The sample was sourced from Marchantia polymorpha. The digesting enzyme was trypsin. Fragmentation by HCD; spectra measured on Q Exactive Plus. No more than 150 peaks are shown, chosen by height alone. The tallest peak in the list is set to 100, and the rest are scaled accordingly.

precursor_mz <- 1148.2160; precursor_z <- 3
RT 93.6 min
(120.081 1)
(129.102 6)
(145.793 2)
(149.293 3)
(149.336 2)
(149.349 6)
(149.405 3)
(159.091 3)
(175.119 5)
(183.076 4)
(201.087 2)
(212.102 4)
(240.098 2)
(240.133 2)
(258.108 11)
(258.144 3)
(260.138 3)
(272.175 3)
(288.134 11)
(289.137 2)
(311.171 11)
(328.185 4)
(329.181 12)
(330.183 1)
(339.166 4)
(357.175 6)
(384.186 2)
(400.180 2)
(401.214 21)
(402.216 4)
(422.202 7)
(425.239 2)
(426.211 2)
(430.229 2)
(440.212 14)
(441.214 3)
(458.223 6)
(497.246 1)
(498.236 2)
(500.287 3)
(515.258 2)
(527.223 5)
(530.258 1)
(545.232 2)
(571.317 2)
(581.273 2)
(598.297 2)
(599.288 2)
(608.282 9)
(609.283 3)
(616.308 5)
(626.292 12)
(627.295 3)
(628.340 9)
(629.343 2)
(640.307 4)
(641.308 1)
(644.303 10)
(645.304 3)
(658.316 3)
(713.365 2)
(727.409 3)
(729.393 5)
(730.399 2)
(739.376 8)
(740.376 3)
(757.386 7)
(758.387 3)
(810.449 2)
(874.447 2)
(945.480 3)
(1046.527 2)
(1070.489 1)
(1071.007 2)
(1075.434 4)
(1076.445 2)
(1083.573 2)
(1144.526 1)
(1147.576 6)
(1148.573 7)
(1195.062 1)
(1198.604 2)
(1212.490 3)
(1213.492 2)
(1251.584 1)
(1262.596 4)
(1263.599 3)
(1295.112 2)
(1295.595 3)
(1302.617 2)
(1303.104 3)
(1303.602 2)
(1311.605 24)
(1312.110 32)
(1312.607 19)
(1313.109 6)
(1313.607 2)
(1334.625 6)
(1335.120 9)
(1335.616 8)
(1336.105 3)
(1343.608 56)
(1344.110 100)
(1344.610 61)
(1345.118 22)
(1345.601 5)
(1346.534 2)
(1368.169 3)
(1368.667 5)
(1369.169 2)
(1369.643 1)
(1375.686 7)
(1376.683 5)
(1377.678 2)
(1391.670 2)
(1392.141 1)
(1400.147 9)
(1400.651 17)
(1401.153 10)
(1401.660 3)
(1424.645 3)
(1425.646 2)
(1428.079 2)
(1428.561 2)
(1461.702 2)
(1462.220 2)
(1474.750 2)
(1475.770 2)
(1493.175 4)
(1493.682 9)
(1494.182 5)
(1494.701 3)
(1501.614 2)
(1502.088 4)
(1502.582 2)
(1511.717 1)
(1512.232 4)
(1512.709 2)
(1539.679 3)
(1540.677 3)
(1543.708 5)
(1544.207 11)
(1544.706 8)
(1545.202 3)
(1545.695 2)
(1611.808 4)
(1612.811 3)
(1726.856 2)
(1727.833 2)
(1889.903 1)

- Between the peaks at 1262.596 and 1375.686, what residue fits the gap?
  Gap: 113.090 | Match: leucine or isoleucine (L/I) | Residue mass: 113.084

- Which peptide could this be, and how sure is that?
  EAGVTWIPSNTFSYYDHVLDTTAM[Oxidation]VGAVPER (99%)

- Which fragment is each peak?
  y1 +R at 175.119 | y3 +PE at 401.214 | y4 +V at 500.287 | y5 +A at 571.317 | y6 +G at 628.340 | y7 +V at 727.409 | y8 +M[Oxidation] at 874.447 | y9 +A at 945.480 | y10 +T at 1046.527 | y12 +DT at 1262.596 | y13 +L at 1375.686 | y14 +V at 1474.750 | y15 +H at 1611.808 | y16 +D at 1726.856 | y17 +Y at 1889.903 | y19 2+ +SY at 1070.489 | y22 2+ +NTF at 1251.584 | y23 2+ +S at 1295.112 | y24 2+ +P at 1343.608 | b2 +EA at 201.087 | b3 +G at 258.108 | b4 +V at 357.175 | b5 +T at 458.223 | b6 +W at 644.303 | b7 +I at 757.386 | y3-NH3 at 384.186 | y8-CH4SO at 810.449 | y10-NH3 2+ at 515.258 | y11-CH4SO at 1083.573 | y12-CH4SO at 1198.604 | y24-H2O 2+ at 1334.625 | b2-H2O at 183.076 | b3-H2O at 240.098 | b4-H2O at 339.166 | b5-H2O at 440.212 | b6-H2O at 626.292 | b7-H2O at 739.376 | b28-H2O 2+ at 1512.709 | a4 at 329.181 | a5 at 430.229 | a6 at 616.308 | a7 at 729.393 | internal-GVT-H2O at 240.133 | internal-GVT at 258.144 | internal-TW-CO at 260.138 | internal-TW at 288.134 | internal-VLD at 328.185 | internal-PSNT at 400.180 | F immonium at 120.081 | W immonium at 159.091 | internal-TW isotope at 289.137 | a4 isotope at 330.183 | y3 isotope at 402.216 | b5-H2O isotope at 441.214 | b6-H2O isotope at 627.295 | y6 isotope at 629.343 | b6 isotope at 645.304 | a7 isotope at 730.399 | b7-H2O isotope at 740.376 | b7 isotope at 758.387 | y12 isotope at 1263.599 | y24-H2O 2+ isotope at 1335.120 | y24-H2O 2+ 2nd isotope at 1335.616 | y24 2+ isotope at 1344.110 | y24 2+ 2nd isotope at 1344.610 | y24 2+ 3rd isotope at 1345.118 | y13 isotope at 1376.683 | y13 2nd isotope at 1377.678 | y15 isotope at 1612.811

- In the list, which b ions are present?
  b2, b3, b4, b5, b6 and b7.

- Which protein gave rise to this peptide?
  5-methyltetrahydropteroyltriglutamate--homocysteine S-methyltransferase (Mp_1g04570, A0AAF6ALH6), residues 131 to 161 (other genes whose proteins hold it: 1).

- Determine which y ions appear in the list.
  y1, y3, y4, y5, y6, y7, y8, y9, y10, y12, y13, y14, y15, y16, y17, y19, y22, y23 and y24.

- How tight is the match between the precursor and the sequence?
  Referenced to the computed m/z of 1148.2135, the error is +2.2 ppm.